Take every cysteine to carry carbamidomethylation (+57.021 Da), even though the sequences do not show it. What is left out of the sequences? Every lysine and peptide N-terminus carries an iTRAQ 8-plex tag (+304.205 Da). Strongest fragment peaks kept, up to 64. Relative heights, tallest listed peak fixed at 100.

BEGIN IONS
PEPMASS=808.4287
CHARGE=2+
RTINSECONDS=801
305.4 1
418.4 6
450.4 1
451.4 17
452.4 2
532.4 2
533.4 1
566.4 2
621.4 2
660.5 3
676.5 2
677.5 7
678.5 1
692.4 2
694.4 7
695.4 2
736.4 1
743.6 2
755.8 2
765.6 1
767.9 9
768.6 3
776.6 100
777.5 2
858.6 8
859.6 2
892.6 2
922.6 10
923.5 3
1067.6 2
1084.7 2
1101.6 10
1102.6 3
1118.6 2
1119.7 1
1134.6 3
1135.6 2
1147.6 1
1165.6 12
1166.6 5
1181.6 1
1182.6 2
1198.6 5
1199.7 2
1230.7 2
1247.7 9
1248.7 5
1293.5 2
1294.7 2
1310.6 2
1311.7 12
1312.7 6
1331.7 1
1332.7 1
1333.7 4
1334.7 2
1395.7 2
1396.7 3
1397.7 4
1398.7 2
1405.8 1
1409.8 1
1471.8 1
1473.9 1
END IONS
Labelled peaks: y1 (451.4); y2 (566.4); y3 (694.4); y7 (1198.6); b1 (418.4); b2 (532.4); b3 (660.5); b5 (922.6); b7 (1165.6); y3-NH3 (677.5); y1+i (452.4); y3-NH3+i (678.5); y3+i (695.4); b5+i (923.5); b7+i (1166.6); y7+i (1199.7)
Candidate: LNQM(ox)DQDK
Est. probability: 99%
PTMs: oxidation on M4
Molecular formula: C53[13C]14H114N18[15N]2O23S
Calculated mass: 1614.8497 Da
Precursor error: -4.2 ppm
Cleavages seen: 6 of 7
Protein: DNA replication licensing factor MCM2 (Mcm2, D3ZP96)
Protein positions: 736-743

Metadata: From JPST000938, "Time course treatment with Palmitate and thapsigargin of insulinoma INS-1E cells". The analysed material came from Rattus rattus. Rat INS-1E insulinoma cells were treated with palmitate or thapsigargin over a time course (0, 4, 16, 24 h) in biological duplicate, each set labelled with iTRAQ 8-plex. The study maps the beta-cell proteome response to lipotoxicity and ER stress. Enzyme used for proteolysis: trypsin. Fragmentation: CID; instrument: LTQ Orbitrap Velos. Fragments were measured at unit resolution, so match them within 0.5 m/z.